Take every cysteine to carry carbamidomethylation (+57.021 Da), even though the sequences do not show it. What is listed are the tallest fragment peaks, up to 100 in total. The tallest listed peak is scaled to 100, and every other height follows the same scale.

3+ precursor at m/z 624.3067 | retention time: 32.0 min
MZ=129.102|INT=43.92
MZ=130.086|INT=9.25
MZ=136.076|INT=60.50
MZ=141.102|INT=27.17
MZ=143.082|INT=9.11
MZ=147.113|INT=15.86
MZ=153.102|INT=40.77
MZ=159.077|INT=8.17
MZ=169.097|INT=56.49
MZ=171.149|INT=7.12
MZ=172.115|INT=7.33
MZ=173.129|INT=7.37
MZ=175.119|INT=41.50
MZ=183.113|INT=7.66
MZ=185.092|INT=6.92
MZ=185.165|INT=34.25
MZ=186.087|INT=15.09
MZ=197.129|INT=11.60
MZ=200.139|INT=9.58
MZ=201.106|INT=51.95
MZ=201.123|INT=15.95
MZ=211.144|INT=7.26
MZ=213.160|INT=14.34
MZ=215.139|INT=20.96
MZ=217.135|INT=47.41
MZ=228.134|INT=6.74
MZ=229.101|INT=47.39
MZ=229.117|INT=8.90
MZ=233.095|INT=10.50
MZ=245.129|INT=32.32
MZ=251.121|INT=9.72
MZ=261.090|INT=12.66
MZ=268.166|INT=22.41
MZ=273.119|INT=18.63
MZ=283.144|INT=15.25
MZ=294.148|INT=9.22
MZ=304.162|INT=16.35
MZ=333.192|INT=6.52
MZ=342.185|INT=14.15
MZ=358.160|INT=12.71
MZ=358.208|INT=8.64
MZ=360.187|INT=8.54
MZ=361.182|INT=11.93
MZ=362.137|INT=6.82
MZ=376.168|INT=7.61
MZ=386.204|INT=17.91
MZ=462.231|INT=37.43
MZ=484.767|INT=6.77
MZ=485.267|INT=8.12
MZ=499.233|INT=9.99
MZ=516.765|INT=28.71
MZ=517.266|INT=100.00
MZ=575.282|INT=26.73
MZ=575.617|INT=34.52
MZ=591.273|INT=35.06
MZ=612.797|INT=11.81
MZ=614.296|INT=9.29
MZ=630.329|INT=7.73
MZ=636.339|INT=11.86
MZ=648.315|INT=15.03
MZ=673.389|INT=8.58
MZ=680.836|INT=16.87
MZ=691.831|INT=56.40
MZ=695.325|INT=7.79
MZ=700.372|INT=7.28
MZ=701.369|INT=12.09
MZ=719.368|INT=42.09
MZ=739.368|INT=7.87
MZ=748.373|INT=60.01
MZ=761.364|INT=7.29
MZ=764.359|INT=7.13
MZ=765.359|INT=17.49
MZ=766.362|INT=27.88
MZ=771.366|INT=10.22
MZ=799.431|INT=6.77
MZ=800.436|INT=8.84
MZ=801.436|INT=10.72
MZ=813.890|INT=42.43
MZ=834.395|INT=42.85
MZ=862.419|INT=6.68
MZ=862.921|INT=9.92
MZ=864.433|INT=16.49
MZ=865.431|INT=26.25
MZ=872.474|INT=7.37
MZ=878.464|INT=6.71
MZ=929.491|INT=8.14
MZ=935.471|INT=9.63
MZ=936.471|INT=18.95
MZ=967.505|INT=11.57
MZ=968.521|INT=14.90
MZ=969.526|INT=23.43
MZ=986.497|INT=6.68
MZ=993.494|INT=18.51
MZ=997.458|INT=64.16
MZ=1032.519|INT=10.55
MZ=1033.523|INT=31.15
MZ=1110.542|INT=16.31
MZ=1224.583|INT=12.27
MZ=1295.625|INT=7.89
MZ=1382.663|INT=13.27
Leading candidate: FPMLSANIYDKETGER (99%)
Mods: none
Chemical formula: C82H127N21O27S
Precursor mass error: +2.8 ppm
Intensity explained: 44%
Bond coverage: 15 of 15
Protein match: 5'-nucleotidase (nutA, B6EHI5)
Location: 139-154
Protein's organism: Aliivibrio salmonicida
Observed mass: 1869.898 Da
Labelled peaks: 136.076 Imm-Y, 175.119 y1, 217.135 a2, 245.129 b2, 273.119 internal-SAN, 304.162 y2, 342.185 internal-PML, 358.160 b3-18, 360.187 y6^2+, 361.182 y3, 376.168 b3, 386.204 internal-LSAN, 462.231 y4, 499.233 y8^2+, 575.282 y15^3+, 575.617 y15^3+ M+1, 591.273 y5, 612.797 y10^2+, 614.296 internal-PMLSAN, 648.315 y11^2+, 691.831 y12^2+, 719.368 y6, 739.368 y13-18^2+, 748.373 y13^2+, 761.364 b7, 813.890 y14^2+, 834.395 y7, 862.419 y15^2+, 862.921 y15^2+ M+1, 997.458 y8, 1110.542 y9, 1224.583 y10, 1295.625 y11, 1382.663 y12

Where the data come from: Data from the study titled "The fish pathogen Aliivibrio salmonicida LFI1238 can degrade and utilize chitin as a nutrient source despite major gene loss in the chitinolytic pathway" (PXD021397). The origin of the sample is Aliivibrio salmonicida LFI1238. Experimental condition: strain: LFI1238; medium: minimal medium with 1% beta-chitin as sole carbon source; time: mid-exponential phase. Proteolysis was carried out with trypsin. Run on Q Exactive, fragmented with HCD.